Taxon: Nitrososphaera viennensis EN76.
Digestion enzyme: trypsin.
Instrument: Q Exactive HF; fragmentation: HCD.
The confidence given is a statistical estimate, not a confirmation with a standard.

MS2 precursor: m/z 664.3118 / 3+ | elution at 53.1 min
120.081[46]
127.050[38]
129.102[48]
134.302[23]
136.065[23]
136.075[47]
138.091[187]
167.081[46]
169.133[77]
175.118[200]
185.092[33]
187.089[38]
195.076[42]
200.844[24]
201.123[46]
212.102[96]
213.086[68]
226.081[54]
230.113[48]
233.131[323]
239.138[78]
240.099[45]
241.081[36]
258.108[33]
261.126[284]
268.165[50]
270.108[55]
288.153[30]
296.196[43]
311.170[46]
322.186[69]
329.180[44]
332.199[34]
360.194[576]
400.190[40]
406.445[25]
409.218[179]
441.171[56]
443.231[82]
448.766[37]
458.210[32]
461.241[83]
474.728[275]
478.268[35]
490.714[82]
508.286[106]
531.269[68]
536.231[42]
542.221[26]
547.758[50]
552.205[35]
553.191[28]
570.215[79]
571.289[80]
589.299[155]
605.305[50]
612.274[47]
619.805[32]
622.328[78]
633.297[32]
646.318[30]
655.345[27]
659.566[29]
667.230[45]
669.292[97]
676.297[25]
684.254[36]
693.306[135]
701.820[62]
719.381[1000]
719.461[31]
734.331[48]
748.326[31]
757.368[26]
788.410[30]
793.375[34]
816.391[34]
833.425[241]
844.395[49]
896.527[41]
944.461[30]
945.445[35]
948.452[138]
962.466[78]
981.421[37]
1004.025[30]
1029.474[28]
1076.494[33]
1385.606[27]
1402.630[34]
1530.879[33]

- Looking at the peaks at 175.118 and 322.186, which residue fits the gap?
  The residue matching the gap of 147.068 is phenylalanine (F), residue mass 147.068.

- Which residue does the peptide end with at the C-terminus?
  Arginine, R.

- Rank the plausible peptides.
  {"M(ox)IVTQPDGGNENPNVSFR": 0.99}

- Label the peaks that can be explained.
  175.118 (y1), 322.186 (y2), 409.218 (y3), 508.286 (y4), 622.328 (y5), 719.381 (y6), 833.425 (y7), 962.466 (y8), 1402.630 (y13), 701.820 (y13^2), 261.126 (b2), 360.194 (b3), 461.241 (b4), 589.299 (b5), 605.305 (y5-NH3), 816.391 (y7-NH3), 944.461 (y8-H2O), 945.445 (y8-NH3), 1385.606 (y13-NH3), 693.306 (y13-NH3^2), 296.196 (b3-CH4SO), 443.231 (b4-H2O), 571.289 (b5-H2O), 233.131 (a2), 332.199 (a3), 185.092 (int PD-CO), 201.123 (int VT), 212.102 (int NP), 213.086 (int PD), 230.113 (int TQ), 270.108 (int PDG), 311.170 (int PNV), 329.180 (int VTQ), 441.171 (int PDGGN), 570.215 (int PDGGNE), 120.081 (Imm-F)

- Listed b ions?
  b2, b3, b4 and b5.